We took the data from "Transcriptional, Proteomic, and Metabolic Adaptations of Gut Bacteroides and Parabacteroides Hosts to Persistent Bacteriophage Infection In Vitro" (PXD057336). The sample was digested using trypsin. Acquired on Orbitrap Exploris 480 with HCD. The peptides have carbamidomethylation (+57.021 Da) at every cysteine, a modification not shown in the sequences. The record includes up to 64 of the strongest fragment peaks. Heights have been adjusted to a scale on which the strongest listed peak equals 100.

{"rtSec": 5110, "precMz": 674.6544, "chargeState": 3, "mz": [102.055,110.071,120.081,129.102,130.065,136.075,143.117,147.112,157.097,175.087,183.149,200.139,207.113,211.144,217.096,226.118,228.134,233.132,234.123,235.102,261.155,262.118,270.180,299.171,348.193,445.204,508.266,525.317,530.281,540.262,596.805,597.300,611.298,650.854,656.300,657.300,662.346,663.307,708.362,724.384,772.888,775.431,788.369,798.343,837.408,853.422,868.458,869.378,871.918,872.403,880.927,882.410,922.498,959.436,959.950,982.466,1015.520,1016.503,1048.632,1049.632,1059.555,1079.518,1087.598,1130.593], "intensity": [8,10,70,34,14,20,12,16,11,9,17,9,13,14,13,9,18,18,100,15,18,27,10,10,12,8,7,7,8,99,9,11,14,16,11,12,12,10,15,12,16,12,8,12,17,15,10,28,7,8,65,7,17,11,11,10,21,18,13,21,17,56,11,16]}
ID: NFSEEDGIAHFINSSLNK 0.99
Modified residues: none
Theoretical neutral mass: 2020.9490 Da
Precursor mass error: -3.8 ppm
Cleavages seen: 12 of 17
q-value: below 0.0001
Measured neutral mass: 2020.941 Da
Order not shown by the fragments: N1-F2, G7-I8, N13-L16
Assignments: 102.06 [E immonium], 110.07 [H immonium], 120.08 [F immonium], 129.10 [y1-18], 147.11 [y1], 234.12 [a2], 261.16 [y2], 262.12 [b2], 530.28 [y9^2], 650.85 [y12^2], 662.35 [y6], 708.36 [y13^2], 772.89 [y14^2], 775.43 [y7], 837.41 [y15^2], 871.92 [y16-18^2], 872.40 [b16-18^2], 880.93 [y16^2], 922.50 [y8], 1059.56 [y9], 1130.59 [y10]
Looks chimeric with: GVIPLAAM[+15.9949]FEER, 2+, precursor 674.85. Ions: 157.10 [b2], 270.18 [b3], 798.34 [y6], 869.38 [y7], 982.47 [y8], 1079.52 [y9]